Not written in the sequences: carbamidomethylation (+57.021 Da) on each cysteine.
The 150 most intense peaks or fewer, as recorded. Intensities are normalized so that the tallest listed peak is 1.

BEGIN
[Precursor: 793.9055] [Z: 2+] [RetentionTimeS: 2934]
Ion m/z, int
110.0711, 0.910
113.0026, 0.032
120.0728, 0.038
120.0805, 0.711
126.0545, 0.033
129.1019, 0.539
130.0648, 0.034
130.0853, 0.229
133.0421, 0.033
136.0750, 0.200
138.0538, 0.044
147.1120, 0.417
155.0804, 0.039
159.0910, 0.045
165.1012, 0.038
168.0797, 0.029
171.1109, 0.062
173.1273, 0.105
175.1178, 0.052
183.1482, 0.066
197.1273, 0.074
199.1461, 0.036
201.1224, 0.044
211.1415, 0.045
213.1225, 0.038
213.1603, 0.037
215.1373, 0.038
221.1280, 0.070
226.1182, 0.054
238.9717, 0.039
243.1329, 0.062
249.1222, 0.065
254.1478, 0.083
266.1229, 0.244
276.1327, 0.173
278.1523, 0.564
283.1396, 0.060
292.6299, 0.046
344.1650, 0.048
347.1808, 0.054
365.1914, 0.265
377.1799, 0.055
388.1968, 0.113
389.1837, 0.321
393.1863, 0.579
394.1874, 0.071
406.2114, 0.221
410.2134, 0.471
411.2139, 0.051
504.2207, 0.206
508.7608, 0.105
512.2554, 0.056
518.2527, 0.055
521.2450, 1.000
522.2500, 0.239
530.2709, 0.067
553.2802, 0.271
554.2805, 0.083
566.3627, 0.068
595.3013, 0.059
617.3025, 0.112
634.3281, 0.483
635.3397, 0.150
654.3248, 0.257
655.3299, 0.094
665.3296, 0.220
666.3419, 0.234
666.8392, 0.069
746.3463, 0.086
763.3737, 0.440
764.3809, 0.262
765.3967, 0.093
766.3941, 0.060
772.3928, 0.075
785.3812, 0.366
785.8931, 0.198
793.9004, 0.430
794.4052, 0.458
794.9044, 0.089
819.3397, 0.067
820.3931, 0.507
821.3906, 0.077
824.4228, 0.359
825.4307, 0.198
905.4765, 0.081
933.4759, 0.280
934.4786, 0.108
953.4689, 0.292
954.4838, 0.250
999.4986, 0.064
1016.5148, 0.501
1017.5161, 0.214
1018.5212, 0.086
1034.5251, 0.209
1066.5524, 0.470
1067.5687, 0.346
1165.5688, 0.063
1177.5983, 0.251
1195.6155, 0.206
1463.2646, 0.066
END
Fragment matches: y1 = 147.1120, y2 = 278.1523, y3 = 406.2114, y4 = 553.2802, y5 = 654.3248, y7 = 824.4228, y8 = 953.4689, y9 = 1066.5524, y11^2 = 666.3419, b3 = 393.1863, b4 = 521.2450, b5 = 634.3281, b6 = 763.3737, b7 = 820.3931, b8 = 933.4759, b9 = 1034.5251, y1-H2O = 129.1019, y1-NH3 = 130.0853, y3-H2O = 388.1968, y3-NH3 = 389.1837, y10-NH3 = 1177.5983, b4-NH3 = 504.2207, b5-NH3 = 617.3025, b6-NH3 = 746.3463, b9-H2O = 1016.5148, b9-H2O^2 = 508.7608, a3 = 365.1914, a8 = 905.4765, prec-NH3^2 = 785.3812, prec^2 = 793.9004, internal GL = 171.1109, internal LT-H2O = 197.1273, internal LT = 215.1373, internal TF-CO = 221.1280, internal LE = 243.1329, internal TF = 249.1222, internal HQ = 266.1229, internal FQ = 276.1327, internal TFQ = 377.1799, immonium H = 110.0711, immonium F = 120.0805, b3 13C = 394.1874, b4 13C = 522.2500, y4 13C = 554.2805, y5 13C = 655.3299, y11^2 13C = 666.8392, b6 13C = 764.3809, prec^2 13C = 794.4052, prec^2 13C2 = 794.9044, b7 13C = 821.3906, y7 13C = 825.4307, b8 13C = 934.4786, b9-H2O 13C = 1017.5161, b9-H2O 13C2 = 1018.5212
Best hit: [Formyl]-LNHQLEGLTFQMK
P(correct): 0.85
Could also be: other (0.15)
Modifications: formylation on the N-terminus | Chemical formula: C70H111N19O21S | Monoisotopic mass: 1585.7923 Da | Error: +2.6 ppm | Intensity explained: 78% | Cleavages seen: 11 of 12 | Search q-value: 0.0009 | Protein: Apolipoprotein A-IV (APOA4, P06727) | Taxon: Homo sapiens | Order not fixed by the main ion series: L1-N2

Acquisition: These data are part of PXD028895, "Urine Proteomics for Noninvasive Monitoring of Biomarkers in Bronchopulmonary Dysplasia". Biological source: Homo sapiens. Proteins were subjected to digestion with trypsin. The peptide ions were fragmented by HCD; the mass spectrometer was Q Exactive.